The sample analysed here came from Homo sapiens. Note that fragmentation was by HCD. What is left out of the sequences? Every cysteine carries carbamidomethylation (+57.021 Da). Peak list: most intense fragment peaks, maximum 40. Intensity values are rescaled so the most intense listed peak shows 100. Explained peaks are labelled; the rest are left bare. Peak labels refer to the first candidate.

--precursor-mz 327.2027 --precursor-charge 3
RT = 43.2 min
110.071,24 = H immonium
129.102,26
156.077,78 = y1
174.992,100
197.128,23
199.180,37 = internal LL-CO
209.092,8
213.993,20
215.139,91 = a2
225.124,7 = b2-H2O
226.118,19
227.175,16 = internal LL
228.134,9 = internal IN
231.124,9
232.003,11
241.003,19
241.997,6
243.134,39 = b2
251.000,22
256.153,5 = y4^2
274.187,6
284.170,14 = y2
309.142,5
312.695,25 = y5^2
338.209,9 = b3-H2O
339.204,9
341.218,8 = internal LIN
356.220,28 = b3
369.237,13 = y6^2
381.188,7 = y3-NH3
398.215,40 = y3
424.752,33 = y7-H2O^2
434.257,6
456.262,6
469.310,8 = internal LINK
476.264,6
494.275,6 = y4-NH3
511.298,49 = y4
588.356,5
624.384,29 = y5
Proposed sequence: LELLINKH
P(correct): 0.99
Close rivals: none in contention
Modified residues: none
Explained intensity: 65%
Bonds covered: 6 of 7
From protein: Tumor necrosis factor ligand superfamily member 8 (TNFSF8, P32971)
Organism: Homo sapiens
Observed mass: 978.586 Da
Order not shown by the fragments: L1-E2